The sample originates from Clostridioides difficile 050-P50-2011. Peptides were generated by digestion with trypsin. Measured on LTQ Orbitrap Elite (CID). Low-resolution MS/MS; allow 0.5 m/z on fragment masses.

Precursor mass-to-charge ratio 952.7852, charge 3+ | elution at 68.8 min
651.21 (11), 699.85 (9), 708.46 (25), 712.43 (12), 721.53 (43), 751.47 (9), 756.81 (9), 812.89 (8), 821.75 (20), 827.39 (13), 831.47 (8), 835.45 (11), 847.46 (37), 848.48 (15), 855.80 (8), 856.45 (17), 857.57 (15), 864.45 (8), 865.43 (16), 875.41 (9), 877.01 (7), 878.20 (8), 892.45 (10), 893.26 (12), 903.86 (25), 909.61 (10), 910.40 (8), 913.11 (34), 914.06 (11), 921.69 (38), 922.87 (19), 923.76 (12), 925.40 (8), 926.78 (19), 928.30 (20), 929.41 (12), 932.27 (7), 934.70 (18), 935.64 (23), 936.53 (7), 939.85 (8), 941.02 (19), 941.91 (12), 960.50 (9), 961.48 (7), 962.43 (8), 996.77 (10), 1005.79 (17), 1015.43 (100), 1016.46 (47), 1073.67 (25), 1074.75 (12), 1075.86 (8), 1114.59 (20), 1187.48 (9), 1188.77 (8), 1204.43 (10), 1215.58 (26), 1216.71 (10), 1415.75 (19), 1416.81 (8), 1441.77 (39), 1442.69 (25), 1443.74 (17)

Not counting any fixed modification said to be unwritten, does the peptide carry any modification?
Yes. To report: oxidation on M2.

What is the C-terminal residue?
Lysine, K.

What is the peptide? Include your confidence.
* KM[Oxidation]DIETIIINNNPETVSTDFDTSDK: high

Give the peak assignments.
b12(2+): 708.46
y6: 712.43
y13(2+): 721.53
b14(2+): 821.75
y7: 827.39
y15(2+): 835.45
b7: 847.46
b7 M+1: 848.48
y16(2+): 892.45
b16(2+): 921.69
y8: 928.30
y8 M+1: 929.41
y17-H2O(2+): 939.85
b8: 960.50
y18(2+): 1005.79
y9: 1015.43
y9 M+1: 1016.46
b9: 1073.67
b9 M+1: 1074.75
y10: 1114.59
b21(2+): 1204.43
y11: 1215.58
y11 M+1: 1216.71
b12: 1415.75
b12 M+1: 1416.81
y13: 1441.77
y13 M+1: 1442.69

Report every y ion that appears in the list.
y6, y7, y8, y9, y10, y11, y13, y15, y16 and y18.

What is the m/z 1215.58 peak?
m/z 1215.58: y11, the last 11 residues (TVSTDFDTSDK), charge 1+.

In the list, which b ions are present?
b7, b8, b9, b12, b14, b16 and b21.